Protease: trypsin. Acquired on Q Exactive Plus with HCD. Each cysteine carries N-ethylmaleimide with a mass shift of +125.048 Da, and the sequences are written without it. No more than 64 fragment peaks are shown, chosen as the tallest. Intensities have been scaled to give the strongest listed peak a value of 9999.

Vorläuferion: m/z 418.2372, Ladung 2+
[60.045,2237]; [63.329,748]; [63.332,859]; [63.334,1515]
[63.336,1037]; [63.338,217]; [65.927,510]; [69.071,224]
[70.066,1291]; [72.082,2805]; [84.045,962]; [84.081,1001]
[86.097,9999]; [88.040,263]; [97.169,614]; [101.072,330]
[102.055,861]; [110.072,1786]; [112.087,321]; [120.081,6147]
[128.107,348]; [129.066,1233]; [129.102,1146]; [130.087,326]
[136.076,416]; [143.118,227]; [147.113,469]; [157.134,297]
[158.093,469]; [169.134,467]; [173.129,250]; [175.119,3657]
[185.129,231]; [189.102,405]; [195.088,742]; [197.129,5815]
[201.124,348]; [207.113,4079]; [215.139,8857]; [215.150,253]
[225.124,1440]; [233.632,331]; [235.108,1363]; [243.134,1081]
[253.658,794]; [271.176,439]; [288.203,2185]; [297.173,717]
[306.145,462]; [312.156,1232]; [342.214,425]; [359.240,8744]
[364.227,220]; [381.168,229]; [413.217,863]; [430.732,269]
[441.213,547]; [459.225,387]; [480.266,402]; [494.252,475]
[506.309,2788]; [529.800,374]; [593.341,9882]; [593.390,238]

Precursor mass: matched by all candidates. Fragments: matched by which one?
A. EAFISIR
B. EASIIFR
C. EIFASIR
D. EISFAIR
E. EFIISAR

(D)
Matching b and y ions: 2 for A, 1 for B, 5 for C, 8 for D and 1 for E.

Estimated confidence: high
Peak annotations: y1 +R at 175.119; y2 +I at 288.203; y3 +A at 359.240; y4 +F at 506.309; y4^2 at 253.658; y5 +S at 593.341; y5^2 at 297.173; b2 +EI at 243.134; y1-NH3 at 158.093; y2-NH3 at 271.176; y3-NH3 at 342.214; b2-H2O at 225.124; b3-H2O at 312.156; b4-H2O at 459.225; a1 at 102.055; a2 at 215.139; int(AI-CO) at 157.134; int(IS-CO) at 173.129; int(AI) at 185.129; int(IS) at 201.124; int(SF-CO) at 207.113; int(SF) at 235.108; int(SFA) at 306.145; imm. S at 60.045; imm. E-H2O at 84.045; imm. L/I at 86.097; imm. R-NH3 at 112.087; imm. F at 120.081